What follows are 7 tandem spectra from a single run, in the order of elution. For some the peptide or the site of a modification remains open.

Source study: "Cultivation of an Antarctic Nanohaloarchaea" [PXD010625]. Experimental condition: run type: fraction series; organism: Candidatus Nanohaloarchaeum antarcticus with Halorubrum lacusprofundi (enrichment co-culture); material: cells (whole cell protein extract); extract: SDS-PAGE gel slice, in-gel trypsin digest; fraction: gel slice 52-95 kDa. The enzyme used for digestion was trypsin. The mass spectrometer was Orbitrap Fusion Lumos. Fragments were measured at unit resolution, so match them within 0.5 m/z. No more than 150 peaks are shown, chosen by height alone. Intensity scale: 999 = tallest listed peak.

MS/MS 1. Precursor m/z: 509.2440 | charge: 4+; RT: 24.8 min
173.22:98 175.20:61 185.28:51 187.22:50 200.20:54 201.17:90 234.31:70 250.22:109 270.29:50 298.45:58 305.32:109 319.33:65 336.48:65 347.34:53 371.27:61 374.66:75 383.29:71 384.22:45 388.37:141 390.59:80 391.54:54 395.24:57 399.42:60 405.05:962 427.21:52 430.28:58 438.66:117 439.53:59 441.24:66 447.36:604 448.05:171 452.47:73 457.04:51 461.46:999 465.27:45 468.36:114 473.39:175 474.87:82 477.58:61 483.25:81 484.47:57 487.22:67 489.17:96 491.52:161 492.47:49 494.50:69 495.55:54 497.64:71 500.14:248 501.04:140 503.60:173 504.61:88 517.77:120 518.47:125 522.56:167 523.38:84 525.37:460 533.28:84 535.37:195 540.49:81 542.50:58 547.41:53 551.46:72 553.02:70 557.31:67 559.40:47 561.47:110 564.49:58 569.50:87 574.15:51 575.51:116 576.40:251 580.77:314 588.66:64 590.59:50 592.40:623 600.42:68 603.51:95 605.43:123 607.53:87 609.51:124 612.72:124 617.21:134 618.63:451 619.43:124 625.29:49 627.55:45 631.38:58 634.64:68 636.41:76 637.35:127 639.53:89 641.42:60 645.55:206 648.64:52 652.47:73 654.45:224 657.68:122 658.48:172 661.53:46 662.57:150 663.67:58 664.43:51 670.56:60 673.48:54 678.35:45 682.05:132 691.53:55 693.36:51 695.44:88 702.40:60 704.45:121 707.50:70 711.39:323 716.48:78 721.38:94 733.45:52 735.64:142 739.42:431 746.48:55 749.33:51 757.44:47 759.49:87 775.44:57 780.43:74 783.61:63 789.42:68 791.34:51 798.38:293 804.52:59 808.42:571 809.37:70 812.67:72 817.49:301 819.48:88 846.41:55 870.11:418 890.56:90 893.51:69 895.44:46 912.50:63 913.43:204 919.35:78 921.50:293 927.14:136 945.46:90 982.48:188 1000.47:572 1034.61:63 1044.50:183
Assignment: LRHDN(deam)GNIISDSGEGYASK, probable, 85%
Precursor error: +0.9 ppm | Share of listed intensity explained: 33% | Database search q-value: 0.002
Peak identities: 270.29: b2, 305.32: y3, 405.05: b7 2+, 461.46: b8 2+, 468.36: y4, 517.77: b9 2+, 525.37: y5, 557.31: y11 2+, 561.47: b10 2+, 618.63: b11 2+, 637.35: b5, 654.45: y6, 682.05: b13-H2O 2+, 693.36: y7-H2O, 711.39: y7, 798.38: y8, 808.42: b7, 809.37: b7 isotope, 913.43: y9, 921.50: b8, 1000.47: y10, 1034.61: b9

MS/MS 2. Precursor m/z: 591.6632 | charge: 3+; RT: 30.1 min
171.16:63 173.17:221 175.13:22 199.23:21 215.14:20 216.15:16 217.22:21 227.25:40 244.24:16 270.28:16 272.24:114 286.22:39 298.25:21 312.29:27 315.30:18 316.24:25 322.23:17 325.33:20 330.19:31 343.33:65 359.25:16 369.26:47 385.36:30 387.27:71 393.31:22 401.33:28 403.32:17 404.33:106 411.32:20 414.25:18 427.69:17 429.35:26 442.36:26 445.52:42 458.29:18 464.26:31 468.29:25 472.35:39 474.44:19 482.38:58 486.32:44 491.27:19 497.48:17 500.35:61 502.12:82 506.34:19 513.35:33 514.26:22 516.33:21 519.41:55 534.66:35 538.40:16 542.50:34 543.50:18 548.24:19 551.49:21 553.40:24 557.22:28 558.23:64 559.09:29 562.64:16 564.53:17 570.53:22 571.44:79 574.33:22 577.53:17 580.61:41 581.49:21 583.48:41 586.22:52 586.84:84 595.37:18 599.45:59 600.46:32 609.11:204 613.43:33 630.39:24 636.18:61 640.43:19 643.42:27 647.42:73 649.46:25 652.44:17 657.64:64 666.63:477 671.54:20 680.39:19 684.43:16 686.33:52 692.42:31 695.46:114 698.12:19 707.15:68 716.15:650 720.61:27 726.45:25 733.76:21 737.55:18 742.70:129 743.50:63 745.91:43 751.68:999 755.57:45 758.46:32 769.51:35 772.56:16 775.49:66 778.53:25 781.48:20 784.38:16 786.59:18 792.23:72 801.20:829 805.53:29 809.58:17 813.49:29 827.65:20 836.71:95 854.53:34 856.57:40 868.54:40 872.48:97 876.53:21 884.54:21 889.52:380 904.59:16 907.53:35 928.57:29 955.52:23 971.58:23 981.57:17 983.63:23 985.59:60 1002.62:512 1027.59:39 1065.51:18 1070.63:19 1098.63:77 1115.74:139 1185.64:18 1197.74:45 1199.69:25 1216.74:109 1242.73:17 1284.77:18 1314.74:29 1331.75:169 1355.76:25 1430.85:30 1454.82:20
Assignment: TAVAVDTIINQKN(deam)SGIK, confident, 98%
Precursor error: -0.1 ppm | Share of listed intensity explained: 60% | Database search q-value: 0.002
Peak identities: 173.17: b2, 272.24: b3, 343.33: b4, 387.27: y4-NH3, 404.33: y4, 442.36: b5, 502.12: y9 2+, 519.41: y5, 609.11: y11 2+, 647.42: y6, 666.63: y12 2+, 716.15: y13 2+, 742.70: y14-H2O 2+, 751.68: y14 2+, 758.46: y7-NH3, 775.49: y7, 801.20: y15 2+, 836.71: y16 2+, 872.48: y8-NH3, 884.54: b9, 889.52: y8, 1002.62: y9, 1115.74: y10, 1216.74: y11, 1331.75: y12, 1430.85: y13

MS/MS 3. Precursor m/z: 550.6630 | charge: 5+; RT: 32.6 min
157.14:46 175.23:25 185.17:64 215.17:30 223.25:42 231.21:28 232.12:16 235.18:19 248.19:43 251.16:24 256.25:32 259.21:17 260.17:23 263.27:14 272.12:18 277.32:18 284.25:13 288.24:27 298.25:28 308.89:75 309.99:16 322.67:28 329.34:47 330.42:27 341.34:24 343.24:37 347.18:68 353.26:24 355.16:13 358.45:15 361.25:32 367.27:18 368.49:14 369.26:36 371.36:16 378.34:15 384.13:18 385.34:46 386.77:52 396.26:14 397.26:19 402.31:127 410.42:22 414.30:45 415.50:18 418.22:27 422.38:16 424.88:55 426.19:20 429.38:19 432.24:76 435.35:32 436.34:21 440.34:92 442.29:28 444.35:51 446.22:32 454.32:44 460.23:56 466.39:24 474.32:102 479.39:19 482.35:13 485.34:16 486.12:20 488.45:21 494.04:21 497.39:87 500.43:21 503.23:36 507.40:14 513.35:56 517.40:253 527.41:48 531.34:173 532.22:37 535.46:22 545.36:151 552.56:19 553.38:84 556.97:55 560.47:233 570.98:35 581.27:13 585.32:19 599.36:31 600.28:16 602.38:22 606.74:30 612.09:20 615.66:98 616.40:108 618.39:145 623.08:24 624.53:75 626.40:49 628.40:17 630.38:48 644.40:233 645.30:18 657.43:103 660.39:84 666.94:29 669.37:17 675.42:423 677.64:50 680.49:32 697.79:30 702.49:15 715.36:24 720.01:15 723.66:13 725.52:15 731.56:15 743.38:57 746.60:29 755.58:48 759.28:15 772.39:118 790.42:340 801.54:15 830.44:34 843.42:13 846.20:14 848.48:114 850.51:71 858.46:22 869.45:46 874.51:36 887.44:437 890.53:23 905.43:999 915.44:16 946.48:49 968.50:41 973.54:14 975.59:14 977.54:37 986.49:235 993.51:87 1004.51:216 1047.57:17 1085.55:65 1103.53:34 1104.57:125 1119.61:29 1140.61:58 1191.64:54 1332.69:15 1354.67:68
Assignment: YSGTAERLDFVDFQGDVGMYGHRK with an M+1 precursor, confident, 99%
Share of listed intensity explained: 12% | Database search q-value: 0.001
Peak identities: 223.25: a2, 251.16: b2, 440.34: y3, 474.32: y8 2+, 497.39: y4, 560.47: y10 2+, 660.39: y5, 755.58: y13 2+, 830.44: y7-H2O, 848.48: y7, 993.51: b9, 1119.61: y10, 1140.61: b10, 1354.67: b12

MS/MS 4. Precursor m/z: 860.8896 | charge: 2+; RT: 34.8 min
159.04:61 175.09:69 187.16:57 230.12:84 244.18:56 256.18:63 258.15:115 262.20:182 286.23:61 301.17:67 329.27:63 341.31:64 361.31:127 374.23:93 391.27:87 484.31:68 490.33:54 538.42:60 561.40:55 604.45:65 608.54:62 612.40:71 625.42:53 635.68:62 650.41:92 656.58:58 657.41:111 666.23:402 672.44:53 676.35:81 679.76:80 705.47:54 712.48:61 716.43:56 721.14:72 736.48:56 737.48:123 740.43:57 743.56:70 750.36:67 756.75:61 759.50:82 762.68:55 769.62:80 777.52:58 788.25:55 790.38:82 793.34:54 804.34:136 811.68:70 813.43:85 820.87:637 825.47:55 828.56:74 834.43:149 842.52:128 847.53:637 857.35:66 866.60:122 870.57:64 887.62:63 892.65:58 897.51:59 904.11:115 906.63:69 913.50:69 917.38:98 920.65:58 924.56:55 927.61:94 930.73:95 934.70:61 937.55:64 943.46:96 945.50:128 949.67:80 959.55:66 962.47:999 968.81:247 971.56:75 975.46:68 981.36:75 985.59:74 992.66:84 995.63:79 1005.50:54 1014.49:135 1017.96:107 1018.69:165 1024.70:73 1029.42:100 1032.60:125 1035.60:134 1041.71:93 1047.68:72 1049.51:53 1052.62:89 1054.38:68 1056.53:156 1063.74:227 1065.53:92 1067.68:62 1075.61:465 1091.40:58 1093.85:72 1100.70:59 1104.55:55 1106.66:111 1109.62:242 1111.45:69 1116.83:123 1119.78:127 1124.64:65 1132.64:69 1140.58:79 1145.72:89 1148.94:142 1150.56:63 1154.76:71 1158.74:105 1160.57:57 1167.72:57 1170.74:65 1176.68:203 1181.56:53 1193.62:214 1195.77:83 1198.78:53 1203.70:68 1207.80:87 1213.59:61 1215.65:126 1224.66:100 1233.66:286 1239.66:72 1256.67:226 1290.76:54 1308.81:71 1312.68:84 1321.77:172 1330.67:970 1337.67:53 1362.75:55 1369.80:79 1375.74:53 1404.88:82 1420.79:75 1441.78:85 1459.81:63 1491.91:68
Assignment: FNEPGTLN(deam)GNWEWR, confident, 99%
Precursor error: +0.3 ppm | Share of listed intensity explained: 32% | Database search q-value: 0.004
Peak identities: 244.18: b2-H2O, 262.20: b2, 361.31: y2, 374.23: b3-NH3, 391.27: b3, 490.33: y3, 666.23: y11 2+, 676.35: y4, 759.50: b7, 790.38: y5, 847.53: y6, 913.50: b9-H2O, 945.50: y7-NH3, 962.47: y7, 1075.61: y8, 1176.68: y9, 1213.59: b11-H2O, 1215.65: y10-H2O, 1233.66: y10, 1312.68: y11-H2O, 1330.67: y11, 1441.78: y12-H2O, 1459.81: y12

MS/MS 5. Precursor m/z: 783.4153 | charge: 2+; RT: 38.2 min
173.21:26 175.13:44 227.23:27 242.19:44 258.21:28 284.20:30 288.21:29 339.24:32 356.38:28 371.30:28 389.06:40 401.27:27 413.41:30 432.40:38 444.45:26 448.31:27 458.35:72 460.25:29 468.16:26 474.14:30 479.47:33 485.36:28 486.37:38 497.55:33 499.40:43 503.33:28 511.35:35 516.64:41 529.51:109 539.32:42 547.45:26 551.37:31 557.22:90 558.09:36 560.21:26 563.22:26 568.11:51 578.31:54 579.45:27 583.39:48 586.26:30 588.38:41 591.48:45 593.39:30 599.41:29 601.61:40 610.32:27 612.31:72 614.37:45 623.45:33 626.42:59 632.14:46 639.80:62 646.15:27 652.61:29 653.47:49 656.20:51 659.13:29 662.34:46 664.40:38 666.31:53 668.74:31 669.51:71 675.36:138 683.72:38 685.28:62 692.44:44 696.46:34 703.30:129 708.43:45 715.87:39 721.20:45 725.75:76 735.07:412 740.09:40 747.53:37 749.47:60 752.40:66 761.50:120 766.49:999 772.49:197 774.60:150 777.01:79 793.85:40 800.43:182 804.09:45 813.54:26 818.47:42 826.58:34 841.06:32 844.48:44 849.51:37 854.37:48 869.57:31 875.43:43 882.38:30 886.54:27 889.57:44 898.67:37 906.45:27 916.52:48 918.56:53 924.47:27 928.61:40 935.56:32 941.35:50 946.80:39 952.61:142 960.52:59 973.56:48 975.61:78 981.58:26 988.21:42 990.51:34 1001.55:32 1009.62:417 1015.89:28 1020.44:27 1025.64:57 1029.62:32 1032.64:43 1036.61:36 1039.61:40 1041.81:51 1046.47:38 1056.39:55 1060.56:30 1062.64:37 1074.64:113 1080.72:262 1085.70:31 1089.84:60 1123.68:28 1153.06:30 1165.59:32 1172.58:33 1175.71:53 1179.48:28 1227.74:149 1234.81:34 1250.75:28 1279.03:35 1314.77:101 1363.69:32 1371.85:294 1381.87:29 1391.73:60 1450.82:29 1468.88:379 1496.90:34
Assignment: PPGSFAGWPGPNLLR, confident, 99%
Precursor error: +0.6 ppm | Share of listed intensity explained: 46% | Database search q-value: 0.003
Peak identities: 175.13: y1, 288.21: y2, 339.24: b4, 401.27: y3, 458.35: a5, 486.37: b5, 539.32: b6-H2O, 557.22: b6, 558.09: b6 isotope, 614.37: b7, 669.51: y6, 735.07: y14 2+, 749.47: y7-NH3, 766.49: y7, 772.49: a8, 774.60: precursor-H2O 2+, 800.43: b8, 935.56: y8-NH3, 952.61: y8, 1009.62: y9, 1080.72: y10, 1165.59: b12, 1227.74: y11, 1314.77: y12, 1371.85: y13, 1391.73: b14, 1450.82: y14-H2O, 1468.88: y14

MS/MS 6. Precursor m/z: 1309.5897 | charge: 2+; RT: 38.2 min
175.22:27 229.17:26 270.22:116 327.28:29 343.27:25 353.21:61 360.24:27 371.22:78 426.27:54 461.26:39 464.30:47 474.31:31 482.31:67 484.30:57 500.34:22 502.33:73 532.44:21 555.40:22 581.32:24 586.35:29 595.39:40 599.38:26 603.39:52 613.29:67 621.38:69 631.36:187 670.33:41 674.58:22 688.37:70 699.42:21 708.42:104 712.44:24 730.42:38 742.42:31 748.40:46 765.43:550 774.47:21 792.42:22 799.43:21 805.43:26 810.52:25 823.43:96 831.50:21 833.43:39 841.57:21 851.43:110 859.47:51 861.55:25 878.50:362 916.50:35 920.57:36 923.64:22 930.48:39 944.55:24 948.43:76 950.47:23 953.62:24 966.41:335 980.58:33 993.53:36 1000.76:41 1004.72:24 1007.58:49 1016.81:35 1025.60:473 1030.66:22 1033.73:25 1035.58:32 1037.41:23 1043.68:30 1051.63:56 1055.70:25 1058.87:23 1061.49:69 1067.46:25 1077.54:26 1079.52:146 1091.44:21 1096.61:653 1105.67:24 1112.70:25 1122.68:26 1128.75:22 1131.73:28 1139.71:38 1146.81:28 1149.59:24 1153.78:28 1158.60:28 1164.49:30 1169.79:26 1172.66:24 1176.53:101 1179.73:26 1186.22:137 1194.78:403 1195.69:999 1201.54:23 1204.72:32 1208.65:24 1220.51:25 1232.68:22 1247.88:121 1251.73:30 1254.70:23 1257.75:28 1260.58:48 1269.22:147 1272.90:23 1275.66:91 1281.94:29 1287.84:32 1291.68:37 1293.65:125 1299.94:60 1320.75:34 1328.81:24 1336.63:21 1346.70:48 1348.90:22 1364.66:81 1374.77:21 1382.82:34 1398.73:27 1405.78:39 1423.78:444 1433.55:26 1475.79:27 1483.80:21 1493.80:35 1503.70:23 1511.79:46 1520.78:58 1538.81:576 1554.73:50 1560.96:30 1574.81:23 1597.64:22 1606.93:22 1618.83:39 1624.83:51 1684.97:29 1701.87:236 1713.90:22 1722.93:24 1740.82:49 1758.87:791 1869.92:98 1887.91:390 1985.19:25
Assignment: VEPGDTMEGYDIDVAFLGSC(cam)TNAR with an M+1 precursor, probable, 90%
Share of listed intensity explained: 62% | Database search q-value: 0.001
Peak identities: 175.22: y1, 343.27: y3-NH3, 360.24: y3, 461.26: y4, 581.32: b6-H2O, 599.38: b6, 603.39: y5-H2O, 621.38: y5, 708.42: y6, 730.42: b7, 748.40: y7-NH3, 765.43: y7, 831.50: a8, 851.43: y15 2+, 859.47: b8, 878.50: y8, 916.50: b9, 1007.58: y9-H2O, 1025.60: y9, 1061.49: b10-H2O, 1079.52: b10, 1096.61: y10, 1176.53: b11-H2O, 1186.22: y22-H2O 2+, 1194.78: b11 or y22 2+, 1195.69: y11, 1293.65: y12-NH3, 1405.78: y13-H2O, 1423.78: y13, 1503.70: b14-H2O, 1520.78: y14-H2O, 1538.81: y14, 1574.81: b15-H2O, 1701.87: y15, 1740.82: y16-H2O, 1758.87: y16, 1869.92: y17-H2O, 1887.91: y17

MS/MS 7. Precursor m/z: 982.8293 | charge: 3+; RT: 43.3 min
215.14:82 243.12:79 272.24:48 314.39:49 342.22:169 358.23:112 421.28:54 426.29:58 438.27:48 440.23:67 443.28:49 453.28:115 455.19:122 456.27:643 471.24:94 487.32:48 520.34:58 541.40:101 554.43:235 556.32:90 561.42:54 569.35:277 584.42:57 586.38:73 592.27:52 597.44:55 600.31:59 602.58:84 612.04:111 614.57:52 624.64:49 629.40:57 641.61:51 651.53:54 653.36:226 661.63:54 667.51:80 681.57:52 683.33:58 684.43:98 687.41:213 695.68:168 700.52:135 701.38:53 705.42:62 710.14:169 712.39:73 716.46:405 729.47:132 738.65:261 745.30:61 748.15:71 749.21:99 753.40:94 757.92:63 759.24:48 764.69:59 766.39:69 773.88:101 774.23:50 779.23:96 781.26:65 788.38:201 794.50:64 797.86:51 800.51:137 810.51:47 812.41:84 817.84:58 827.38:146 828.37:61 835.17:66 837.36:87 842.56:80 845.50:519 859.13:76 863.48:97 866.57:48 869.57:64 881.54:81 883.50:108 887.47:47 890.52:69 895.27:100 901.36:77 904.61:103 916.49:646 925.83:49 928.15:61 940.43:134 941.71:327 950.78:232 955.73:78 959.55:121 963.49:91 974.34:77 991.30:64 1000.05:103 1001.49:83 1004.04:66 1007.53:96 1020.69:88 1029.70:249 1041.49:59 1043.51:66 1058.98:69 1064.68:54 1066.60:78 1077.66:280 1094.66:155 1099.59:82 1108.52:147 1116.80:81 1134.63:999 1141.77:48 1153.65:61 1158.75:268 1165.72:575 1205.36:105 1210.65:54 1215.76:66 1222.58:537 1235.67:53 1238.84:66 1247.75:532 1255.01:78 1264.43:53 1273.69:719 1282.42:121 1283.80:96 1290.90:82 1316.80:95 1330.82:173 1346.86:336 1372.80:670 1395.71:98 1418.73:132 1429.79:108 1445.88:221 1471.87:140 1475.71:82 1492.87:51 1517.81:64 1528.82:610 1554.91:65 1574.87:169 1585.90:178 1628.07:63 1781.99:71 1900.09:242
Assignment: TFATPH(cam)GGGGPGAGPVGVVDELAEFLPSPR, likely, 65%
Peak identities: 272.24: y2, 342.22: y3-NH3, 421.28: b4, 438.27: y4-H2O, 456.27: y4, 569.35: y5, 612.04: b14 2+, 684.43: a6, 710.14: b16 2+, 712.39: b6, 716.46: y6, 729.47: b17-H2O 2+, 738.65: b17 2+, 788.38: b18 2+, 845.50: y7, 883.50: b9, 895.27: b20 2+, 916.49: y8, 940.43: b10, 955.73: y19 2+, 959.55: b21 2+, 1004.04: y20 2+, 1029.70: y9, 1094.66: b12, 1158.75: y10, 1165.72: b13, 1222.58: b14, 1273.69: y11, 1372.80: y12, 1418.73: b16, 1471.87: y13, 1475.71: b17, 1528.82: y14, 1574.87: b18, 1781.99: y17